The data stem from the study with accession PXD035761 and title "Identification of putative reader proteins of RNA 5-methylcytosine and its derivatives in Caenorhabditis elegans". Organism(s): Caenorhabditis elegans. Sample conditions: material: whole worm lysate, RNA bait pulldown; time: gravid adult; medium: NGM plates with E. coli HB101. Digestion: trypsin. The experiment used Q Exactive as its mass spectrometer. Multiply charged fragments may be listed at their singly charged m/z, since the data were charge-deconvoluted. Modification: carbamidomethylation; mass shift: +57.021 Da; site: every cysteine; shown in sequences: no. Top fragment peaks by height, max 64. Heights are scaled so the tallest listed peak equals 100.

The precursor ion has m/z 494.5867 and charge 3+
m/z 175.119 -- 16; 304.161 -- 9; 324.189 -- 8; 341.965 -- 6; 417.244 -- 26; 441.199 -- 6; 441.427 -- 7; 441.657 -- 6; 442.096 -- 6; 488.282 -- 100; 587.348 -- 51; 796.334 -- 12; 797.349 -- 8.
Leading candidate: FPTGFMDVVAIER
Est. probability: 99%
Also possible: -
Calculated mass: 1480.7384 Da
Precursor error: -0.1 ppm
Share of listed intensity explained: 82%
Cleavages seen: 6 of 12
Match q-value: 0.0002
From protein: Small ribosomal subunit protein eS4 (rps-4, Q9N3X2)
Species: Caenorhabditis elegans
Assigned peaks: 175.119 y1 +R | 304.161 y2 +E | 417.244 y3 +I | 488.282 y4 +A | 587.348 y5 +V | 796.334 b7